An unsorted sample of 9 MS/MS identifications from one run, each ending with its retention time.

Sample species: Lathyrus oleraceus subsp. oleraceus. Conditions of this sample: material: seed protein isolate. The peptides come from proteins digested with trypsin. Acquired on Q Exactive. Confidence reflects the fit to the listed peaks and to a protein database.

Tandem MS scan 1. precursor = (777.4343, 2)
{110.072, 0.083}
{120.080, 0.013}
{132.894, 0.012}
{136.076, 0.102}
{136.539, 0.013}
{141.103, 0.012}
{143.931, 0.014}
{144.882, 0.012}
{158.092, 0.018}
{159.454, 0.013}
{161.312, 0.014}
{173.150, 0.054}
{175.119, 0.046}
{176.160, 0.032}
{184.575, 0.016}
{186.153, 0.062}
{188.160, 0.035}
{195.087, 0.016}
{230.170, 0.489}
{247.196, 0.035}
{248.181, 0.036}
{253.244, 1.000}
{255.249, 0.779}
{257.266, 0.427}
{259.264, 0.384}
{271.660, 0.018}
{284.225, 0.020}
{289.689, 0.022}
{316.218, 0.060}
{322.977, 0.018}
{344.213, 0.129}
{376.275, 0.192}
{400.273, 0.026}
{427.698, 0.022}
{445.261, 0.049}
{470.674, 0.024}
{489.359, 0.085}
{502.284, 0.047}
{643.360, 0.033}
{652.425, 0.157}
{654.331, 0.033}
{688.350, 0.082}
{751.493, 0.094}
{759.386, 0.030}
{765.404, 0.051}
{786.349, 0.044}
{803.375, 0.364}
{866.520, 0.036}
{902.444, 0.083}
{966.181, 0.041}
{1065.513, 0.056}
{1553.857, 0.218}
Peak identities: 376.275 (y1 +K(tmt)) | 489.359 (y2 +I) | 652.425 (y3 +Y) | 751.493 (y4 +V) | 866.520 (y5 +D) | 344.213 (b1 +(tmt)-N) | 445.261 (b2 +T) | 502.284 (b3 +G) | 688.350 (b5 +AD) | 803.375 (b6 +D) | 902.444 (b7 +V) | 1065.513 (b8 +Y) | 786.349 (b6-NH3) | 316.218 (a1) | 1553.857 (precursor) | 136.076 (imm Y) | 230.170 (tag ion)
Best hit: (tmt)-NTGADDVYIK(tmt)
Confidence: 0.99
Could also be: n/a
RT (min): 42.6

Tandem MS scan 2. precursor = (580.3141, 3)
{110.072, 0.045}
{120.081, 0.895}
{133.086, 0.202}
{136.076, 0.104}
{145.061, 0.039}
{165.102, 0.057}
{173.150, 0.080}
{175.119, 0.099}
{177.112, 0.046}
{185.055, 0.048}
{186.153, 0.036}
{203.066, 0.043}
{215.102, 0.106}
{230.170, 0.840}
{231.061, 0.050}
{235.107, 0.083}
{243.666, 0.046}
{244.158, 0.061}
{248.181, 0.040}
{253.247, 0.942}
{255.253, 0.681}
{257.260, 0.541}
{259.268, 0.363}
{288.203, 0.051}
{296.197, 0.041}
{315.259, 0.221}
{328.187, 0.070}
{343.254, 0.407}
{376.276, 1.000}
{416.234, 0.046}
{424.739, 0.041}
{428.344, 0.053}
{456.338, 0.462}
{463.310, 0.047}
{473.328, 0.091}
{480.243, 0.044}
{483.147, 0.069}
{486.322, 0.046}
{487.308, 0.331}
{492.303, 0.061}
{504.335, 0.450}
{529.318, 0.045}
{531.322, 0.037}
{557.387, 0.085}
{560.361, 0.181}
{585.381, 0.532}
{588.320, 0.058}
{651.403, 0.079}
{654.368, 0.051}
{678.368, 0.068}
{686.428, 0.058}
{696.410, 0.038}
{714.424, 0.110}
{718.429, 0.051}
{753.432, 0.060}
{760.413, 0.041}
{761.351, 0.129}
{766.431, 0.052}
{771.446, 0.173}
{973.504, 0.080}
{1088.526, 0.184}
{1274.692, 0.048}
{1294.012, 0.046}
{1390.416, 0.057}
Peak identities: 376.276 (y1 +K(tmt)) | 504.335 (y2 +Q) | 651.403 (y3 +F) | 766.431 (y4 +D) | 343.254 (b1 +(tmt)-L) | 456.338 (b2 +L) | 585.381 (b3 +E) | 714.424 (b4 +E) | 771.446 (b5 +G) | 973.504 (b7 +SD) | 1088.526 (b8 +D) | 486.322 (y2-H2O) | 487.308 (y2-NH3) | 244.158 (y2-NH3(2+)) | 696.410 (b4-H2O) | 753.432 (b5-H2O) | 315.259 (a1) | 428.344 (a2) | 557.387 (a3) | 686.428 (a4) | 145.061 (GS internal) | 185.055 (SD-H2O internal) | 203.066 (SD internal) | 231.061 (DD internal) | 120.081 (imm F) | 230.170 (tag ion)
Best hit: (tmt)-LLEEGSDDFQK(tmt)
Confidence: 0.99
Could also be: n/a
RT (min): 55.3

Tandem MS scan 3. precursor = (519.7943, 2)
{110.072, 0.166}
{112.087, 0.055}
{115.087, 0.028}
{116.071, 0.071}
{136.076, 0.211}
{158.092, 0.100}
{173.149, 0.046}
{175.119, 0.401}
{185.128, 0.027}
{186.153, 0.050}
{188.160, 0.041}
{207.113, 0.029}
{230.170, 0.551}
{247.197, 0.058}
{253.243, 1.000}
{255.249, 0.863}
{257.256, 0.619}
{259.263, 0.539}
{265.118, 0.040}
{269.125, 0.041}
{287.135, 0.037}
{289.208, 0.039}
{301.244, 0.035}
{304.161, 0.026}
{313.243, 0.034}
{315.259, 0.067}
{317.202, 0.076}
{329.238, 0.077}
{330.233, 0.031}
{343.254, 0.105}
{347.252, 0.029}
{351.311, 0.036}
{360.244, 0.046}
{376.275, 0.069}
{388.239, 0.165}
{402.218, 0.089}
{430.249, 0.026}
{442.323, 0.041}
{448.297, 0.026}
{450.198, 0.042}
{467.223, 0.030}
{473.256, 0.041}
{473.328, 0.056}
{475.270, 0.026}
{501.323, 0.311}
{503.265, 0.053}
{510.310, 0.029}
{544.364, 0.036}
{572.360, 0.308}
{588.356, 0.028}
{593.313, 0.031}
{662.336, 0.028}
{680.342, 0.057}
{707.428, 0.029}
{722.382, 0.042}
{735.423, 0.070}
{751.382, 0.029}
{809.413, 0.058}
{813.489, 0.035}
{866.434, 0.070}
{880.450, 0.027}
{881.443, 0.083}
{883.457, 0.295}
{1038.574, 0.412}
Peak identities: 175.119 (y1 +R) | 304.161 (y2 +E) | 467.223 (y3 +Y) | 722.382 (y6 +ALA) | 317.202 (b1 +(tmt)-S) | 388.239 (b2 +A) | 501.323 (b3 +L) | 572.360 (b4 +A) | 735.423 (b5 +Y) | 158.092 (y1-NH3) | 287.135 (y2-NH3) | 450.198 (y3-NH3) | 289.208 (a1) | 360.244 (a2) | 473.328 (a3) | 544.364 (a4) | 707.428 (a5) | 1038.574 (precursor) | 112.087 (imm R-NH3) | 136.076 (imm Y) | 230.170 (tag ion)
Best hit: (tmt)-SALAYER
Confidence: 0.99
Could also be: n/a
RT (min): 28.2

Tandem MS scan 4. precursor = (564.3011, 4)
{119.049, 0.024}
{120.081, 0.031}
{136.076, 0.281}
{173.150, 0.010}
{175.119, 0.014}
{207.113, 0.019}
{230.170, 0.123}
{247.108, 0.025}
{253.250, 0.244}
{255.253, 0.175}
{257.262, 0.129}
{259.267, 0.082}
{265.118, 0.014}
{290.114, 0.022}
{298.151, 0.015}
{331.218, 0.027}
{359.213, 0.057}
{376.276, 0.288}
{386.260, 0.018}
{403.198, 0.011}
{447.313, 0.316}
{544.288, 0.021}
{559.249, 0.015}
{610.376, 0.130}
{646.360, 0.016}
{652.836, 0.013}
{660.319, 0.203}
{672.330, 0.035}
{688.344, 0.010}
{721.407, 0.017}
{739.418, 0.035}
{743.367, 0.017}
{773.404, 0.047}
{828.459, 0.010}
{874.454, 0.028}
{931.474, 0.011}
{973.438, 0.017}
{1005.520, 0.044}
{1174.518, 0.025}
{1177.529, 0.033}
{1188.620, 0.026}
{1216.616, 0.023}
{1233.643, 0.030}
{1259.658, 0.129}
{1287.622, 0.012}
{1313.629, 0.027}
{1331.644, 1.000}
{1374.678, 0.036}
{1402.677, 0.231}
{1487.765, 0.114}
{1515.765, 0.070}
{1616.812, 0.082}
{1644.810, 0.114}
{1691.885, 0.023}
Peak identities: 376.276 (y1 +K(tmt)) | 447.313 (y2 +A) | 610.376 (y3 +Y) | 739.418 (y4 +E) | 359.213 (b1 +(tmt)-E) | 660.319 (b3 +WD) | 773.404 (b4 +I) | 874.454 (b5 +T) | 931.474 (b6 +G) | 544.288 (b7(2+) +R) | 1216.616 (b8 +E) | 1331.644 (b9 +D) | 1402.677 (b10 +A) | 1515.765 (b11 +I) | 1644.810 (b12 +E) | 721.407 (y4-H2O) | 1691.885 (y13-H2O) | 1313.629 (b9-H2O) | 331.218 (a1) | 1188.620 (a8) | 1374.678 (a10) | 1487.765 (a11) | 1616.812 (a12) | 136.076 (imm Y) | 230.170 (tag ion)
Best hit: (tmt)-EWDITGREDAIEYAK(tmt)
Confidence: 0.99
Could also be: n/a
RT (min): 56.6

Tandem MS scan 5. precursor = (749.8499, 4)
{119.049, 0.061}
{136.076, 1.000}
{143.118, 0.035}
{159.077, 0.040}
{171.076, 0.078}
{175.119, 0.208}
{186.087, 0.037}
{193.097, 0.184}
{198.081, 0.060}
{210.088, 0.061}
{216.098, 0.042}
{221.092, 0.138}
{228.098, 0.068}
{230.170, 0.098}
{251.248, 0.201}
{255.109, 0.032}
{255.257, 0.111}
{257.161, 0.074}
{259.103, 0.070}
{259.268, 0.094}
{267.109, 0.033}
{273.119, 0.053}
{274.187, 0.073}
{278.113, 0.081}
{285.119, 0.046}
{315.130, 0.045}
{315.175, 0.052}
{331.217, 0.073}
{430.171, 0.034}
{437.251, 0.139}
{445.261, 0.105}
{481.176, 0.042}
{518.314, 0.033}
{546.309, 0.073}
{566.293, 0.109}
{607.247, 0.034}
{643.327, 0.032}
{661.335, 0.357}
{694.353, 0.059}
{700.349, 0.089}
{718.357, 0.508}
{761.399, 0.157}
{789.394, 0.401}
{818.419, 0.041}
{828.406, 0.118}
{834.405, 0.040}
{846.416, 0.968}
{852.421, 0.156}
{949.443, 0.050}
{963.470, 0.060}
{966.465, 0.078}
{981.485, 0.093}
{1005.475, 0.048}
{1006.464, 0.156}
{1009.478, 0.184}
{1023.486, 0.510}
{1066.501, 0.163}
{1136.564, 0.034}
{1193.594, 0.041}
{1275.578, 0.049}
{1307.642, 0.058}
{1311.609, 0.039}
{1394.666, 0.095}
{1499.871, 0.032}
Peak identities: 175.119 (y1 +R) | 274.187 (y2 +V) | 437.251 (y3 +Y) | 566.293 (y4 +E) | 694.353 (y5 +Q) | 852.421 (y7 +TG) | 966.465 (y8 +N) | 1023.486 (y9 +G) | 1136.564 (y10 +I) | 1193.594 (y11 +G) | 1307.642 (y13 +GG) | 1394.666 (y14 +S) | 331.217 (b1 +(tmt)-T) | 445.261 (b2 +N) | 546.309 (b3 +T) | 661.335 (b4 +D) | 718.357 (b5 +G) | 789.394 (b6 +A) | 846.416 (b7 +G) | 1009.478 (b8 +Y) | 1066.501 (b9 +G) | 1311.609 (b12 +STG) | 257.161 (y2-NH3) | 834.405 (y7-H2O) | 949.443 (y8-NH3) | 1005.475 (y9-H2O) | 1006.464 (y9-NH3) | 643.327 (b4-H2O) | 700.349 (b5-H2O) | 828.406 (b7-H2O) | 518.314 (a3) | 761.399 (a6) | 818.419 (a7) | 981.485 (a8) | 159.077 (TG internal) | 186.087 (GQ internal) | 193.097 (GY-CO internal) | 216.098 (NT internal) | 221.092 (GY internal) | 255.109 (GNT-H2O internal) | 259.103 (SGGG internal) | 273.119 (GNT internal) | 278.113 (GYG internal) | 315.130 (GQE internal) | 136.076 (imm Y) | 230.170 (tag ion)
Best hit: (tmt)-TNTDGAGYGSTGYGASGGGIGNTGQEYVR
Confidence: 0.99
Could also be: n/a
RT (min): 45.6

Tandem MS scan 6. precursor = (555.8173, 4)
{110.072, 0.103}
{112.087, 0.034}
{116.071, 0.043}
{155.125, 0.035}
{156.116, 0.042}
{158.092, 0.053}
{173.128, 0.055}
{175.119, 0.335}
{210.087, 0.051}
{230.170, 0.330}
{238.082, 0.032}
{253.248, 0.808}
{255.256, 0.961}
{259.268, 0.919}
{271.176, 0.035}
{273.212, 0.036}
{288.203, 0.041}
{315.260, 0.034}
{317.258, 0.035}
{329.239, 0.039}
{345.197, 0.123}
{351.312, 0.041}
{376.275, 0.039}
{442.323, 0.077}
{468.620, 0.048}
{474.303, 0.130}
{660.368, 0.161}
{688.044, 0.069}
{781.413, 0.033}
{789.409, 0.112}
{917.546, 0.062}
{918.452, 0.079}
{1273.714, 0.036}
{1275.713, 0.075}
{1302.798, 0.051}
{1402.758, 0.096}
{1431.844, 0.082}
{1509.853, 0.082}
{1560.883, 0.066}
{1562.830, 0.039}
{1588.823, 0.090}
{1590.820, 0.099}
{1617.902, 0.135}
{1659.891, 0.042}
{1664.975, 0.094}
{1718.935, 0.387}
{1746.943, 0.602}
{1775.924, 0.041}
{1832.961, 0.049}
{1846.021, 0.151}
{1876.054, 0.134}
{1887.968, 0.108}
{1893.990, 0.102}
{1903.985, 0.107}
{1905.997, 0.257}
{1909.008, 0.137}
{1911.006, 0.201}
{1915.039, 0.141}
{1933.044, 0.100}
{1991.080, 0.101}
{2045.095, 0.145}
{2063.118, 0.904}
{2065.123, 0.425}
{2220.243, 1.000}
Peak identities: 175.119 (y1 +R) | 288.203 (y2 +I) | 474.303 (y4 +VS) | 660.368 (y6 +GE) | 789.409 (y7 +E) | 918.452 (y8 +E) | 1275.713 (y9 +K(tmt)) | 1876.054 (y12 +K(tmt)NE) | 345.197 (b1 +(tmt)-D) | 1302.798 (b5) | 1431.844 (b6 +E) | 1560.883 (b7 +E) | 1617.902 (b8 +G) | 1746.943 (b9 +E) | 1846.021 (b10 +V) | 1933.044 (b11 +S) | 158.092 (y1-NH3) | 271.176 (y2-NH3) | 1915.039 (b11-H2O) | 2220.243 (precursor) | 112.087 (imm R-NH3) | 230.170 (tag ion)
Best hit: (tmt)-DK(tmt)NEK(tmt)EEGEVSIR
Confidence: 0.99
Could also be: n/a
RT (min): 32.4

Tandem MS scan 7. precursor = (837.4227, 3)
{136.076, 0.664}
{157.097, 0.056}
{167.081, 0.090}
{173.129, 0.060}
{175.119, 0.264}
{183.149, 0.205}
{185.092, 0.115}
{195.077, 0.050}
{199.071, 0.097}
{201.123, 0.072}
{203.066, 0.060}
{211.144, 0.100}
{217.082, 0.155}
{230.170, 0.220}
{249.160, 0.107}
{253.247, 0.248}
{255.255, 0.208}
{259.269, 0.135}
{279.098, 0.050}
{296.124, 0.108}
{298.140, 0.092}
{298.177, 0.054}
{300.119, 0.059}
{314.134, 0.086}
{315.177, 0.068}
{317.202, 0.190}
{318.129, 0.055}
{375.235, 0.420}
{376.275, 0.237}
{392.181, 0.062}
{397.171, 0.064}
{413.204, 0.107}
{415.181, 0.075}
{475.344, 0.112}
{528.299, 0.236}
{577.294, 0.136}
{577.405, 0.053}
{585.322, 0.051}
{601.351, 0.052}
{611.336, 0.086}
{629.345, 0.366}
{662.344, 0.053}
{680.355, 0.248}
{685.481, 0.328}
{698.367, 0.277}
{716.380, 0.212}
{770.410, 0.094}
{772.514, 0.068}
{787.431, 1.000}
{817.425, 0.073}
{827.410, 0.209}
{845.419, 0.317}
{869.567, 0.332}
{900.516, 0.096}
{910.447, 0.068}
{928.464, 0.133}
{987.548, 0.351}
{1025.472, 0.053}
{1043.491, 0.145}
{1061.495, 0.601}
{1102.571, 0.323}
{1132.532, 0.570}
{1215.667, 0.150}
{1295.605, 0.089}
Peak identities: 175.119 (y1 +R) | 375.235 (y3 +SL) | 577.294 (y5 +SD) | 787.431 (y7 +PI) | 900.516 (y8 +L) | 987.548 (y9 +S) | 1102.571 (y10 +D) | 1215.667 (y11 +I) | 317.202 (b1 +(tmt)-S) | 528.299 (b3 +PN) | 629.345 (b4 +T) | 716.380 (b5 +S) | 845.419 (b6 +E) | 1061.495 (b8 +TD) | 1132.532 (b9 +A) | 1295.605 (b10 +Y) | 770.410 (y7-NH3) | 611.336 (b4-H2O) | 698.367 (b5-H2O) | 827.410 (b6-H2O) | 928.464 (b7-H2O) | 1043.491 (b8-H2O) | 601.351 (a4) | 817.425 (a6) | 173.129 (SL-CO internal) | 183.149 (LP-CO internal) | 199.071 (SE-H2O internal) | 201.123 (SL internal) | 203.066 (DS internal) | 211.144 (LP internal) | 217.082 (SE internal) | 298.177 (SLP internal) | 300.119 (TSE-H2O internal) | 318.129 (TSE internal) | 392.181 (YID internal) | 413.204 (DSLP internal) | 136.076 (imm Y) | 230.170 (tag ion)
Best hit: (tmt)-SPNTSETDAYIDSLPISDSLR
Confidence: 0.99
Could also be: n/a
RT (min): 68.9

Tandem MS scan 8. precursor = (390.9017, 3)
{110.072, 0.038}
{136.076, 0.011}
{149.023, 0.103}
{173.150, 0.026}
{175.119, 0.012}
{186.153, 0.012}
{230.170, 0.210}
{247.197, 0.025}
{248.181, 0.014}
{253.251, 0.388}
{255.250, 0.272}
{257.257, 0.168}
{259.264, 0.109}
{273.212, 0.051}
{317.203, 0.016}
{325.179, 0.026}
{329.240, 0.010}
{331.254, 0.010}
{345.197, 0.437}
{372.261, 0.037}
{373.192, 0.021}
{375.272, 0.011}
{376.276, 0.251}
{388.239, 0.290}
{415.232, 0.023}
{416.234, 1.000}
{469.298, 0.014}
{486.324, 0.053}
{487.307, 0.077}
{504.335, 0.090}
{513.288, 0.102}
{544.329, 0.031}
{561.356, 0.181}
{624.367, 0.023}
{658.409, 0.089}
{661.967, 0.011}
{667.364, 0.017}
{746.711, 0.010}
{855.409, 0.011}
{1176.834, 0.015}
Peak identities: 376.276 (y1 +K(tmt)) | 504.335 (y2 +Q) | 561.356 (y3 +G) | 658.409 (y4 +P) | 345.197 (b1 +(tmt)-D) | 416.234 (b2 +A) | 513.288 (b3 +P) | 667.364 (b5 +PG) | 486.324 (y2-H2O) | 487.307 (y2-NH3) | 544.329 (y3-NH3) | 317.203 (a1) | 388.239 (a2) | 230.170 (tag ion)
Best hit: (tmt)-DAPPGQK(tmt)
Confidence: 0.99
Could also be: n/a
RT (min): 24.1

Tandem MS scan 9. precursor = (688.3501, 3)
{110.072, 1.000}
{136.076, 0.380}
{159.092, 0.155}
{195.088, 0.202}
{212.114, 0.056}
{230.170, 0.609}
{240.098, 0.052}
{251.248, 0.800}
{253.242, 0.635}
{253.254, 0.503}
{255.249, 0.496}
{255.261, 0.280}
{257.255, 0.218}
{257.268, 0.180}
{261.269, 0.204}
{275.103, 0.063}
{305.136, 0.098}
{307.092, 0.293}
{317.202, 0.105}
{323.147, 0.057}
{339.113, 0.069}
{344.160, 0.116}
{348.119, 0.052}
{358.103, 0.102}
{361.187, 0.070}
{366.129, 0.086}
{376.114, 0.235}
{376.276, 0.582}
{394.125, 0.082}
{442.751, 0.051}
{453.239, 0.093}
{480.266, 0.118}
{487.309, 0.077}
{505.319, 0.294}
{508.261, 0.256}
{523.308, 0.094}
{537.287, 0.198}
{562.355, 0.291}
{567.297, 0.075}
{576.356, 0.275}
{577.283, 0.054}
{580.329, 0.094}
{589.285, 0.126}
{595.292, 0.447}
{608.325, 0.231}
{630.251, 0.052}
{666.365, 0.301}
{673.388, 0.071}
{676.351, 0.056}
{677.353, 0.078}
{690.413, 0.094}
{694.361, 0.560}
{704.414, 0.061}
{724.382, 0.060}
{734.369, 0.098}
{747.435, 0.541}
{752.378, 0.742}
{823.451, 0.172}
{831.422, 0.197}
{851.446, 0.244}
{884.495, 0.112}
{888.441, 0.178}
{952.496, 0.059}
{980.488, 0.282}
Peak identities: 376.276 (y1 +K(tmt)) | 505.319 (y2 +E) | 576.356 (y3 +A) | 704.414 (y4 +Q) | 317.202 (b1 +(tmt)-S) | 480.266 (b2 +Y) | 537.287 (b3 +G) | 608.325 (b4 +A) | 752.378 (b6 +SG) | 851.446 (b7 +V) | 980.488 (b8 +E) | 487.309 (y2-H2O) | 734.369 (b6-H2O) | 580.329 (a4) | 724.382 (a6) | 823.451 (a7) | 952.496 (a8) | 136.076 (imm Y) | 230.170 (tag ion)
Best hit: (tmt)-SYGASGVEYSEQAEK(tmt)
Confidence: 0.99
Could also be: n/a
RT (min): 40.4